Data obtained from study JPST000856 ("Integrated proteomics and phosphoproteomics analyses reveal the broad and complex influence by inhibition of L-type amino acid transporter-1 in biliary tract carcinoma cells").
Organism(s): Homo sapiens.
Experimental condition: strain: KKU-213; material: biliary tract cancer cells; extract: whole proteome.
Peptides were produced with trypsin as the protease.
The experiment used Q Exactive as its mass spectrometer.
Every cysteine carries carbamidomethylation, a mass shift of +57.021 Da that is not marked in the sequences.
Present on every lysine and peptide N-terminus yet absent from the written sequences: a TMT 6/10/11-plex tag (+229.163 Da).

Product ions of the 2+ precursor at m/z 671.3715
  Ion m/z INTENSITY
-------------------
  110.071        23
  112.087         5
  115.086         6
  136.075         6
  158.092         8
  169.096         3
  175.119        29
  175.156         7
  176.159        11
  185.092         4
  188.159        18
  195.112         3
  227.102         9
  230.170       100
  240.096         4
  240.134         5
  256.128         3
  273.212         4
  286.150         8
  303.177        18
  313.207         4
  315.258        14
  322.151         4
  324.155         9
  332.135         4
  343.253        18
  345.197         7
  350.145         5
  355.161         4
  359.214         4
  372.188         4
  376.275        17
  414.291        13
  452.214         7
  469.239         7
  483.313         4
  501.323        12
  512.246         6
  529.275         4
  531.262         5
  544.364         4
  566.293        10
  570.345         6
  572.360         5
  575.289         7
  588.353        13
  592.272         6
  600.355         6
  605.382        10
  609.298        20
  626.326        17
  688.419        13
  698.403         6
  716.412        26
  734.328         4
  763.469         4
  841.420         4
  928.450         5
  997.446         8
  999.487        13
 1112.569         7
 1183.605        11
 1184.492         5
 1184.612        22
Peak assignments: immonium R-NH3 (112.087), y1-NH3+ (158.092), y1+ (175.119), cleaved tag (230.170), y2-NH3+ (286.150), y2+ (303.177), a1+ (315.258), internal PPE (324.155), b1+ (343.253), internal PEQ (355.161), b2+ (414.291), internal QPPE (452.214), b3-H2O+ (483.313), b3+ (501.323), y4-NH3+ (512.246), y4+ (529.275), b4-H2O+ (570.345), b4+ (588.353), y5-NH3+ (609.298), y5+ (626.326), a5+ (688.419), b5-H2O+ (698.403), b5+ (716.412), y7+ (841.420), y8+ (928.450), y9+ (999.487)
Best candidate: LASSQPPEQR, probability 99%
Mods: only the fixed ones
Formula: C54[13C]4H97N16[15N]O19
Calculated mass: 1340.7251 Da
Precursor error: +2.5 ppm
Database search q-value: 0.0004
Stretches of unproven order: P7-E8